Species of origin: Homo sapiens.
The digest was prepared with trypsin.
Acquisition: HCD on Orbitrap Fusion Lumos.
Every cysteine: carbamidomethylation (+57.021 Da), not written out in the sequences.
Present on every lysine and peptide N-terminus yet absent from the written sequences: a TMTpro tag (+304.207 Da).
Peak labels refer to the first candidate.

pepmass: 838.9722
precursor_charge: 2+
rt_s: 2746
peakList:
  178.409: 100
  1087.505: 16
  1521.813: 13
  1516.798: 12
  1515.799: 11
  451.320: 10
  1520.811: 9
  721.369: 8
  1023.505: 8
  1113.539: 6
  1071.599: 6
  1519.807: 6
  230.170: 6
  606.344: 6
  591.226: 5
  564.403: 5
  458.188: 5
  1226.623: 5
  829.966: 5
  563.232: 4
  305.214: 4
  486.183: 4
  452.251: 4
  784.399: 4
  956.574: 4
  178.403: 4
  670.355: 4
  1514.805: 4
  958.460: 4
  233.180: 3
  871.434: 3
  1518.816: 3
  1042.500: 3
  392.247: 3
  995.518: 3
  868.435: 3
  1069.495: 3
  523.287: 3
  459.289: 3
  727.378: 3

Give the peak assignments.
451.320,y1 +K
564.403,y2 +L
956.574,y6
1071.599,y7 +D
392.247,b1 +S
606.344,b3 +VD
721.369,b4 +D
868.435,b5 +F
1042.500,b7 +SS
1113.539,b8 +A
1226.623,b9 +L
829.966,p-H2O²⁺
305.214,cleaved tag

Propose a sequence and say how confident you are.
- SVDDFSSALK (0.99)

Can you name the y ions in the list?
y1, y2, y6 and y7.

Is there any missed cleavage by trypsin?
Missed cleavages: none.

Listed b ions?
b1, b3, b4, b5, b7, b8 and b9.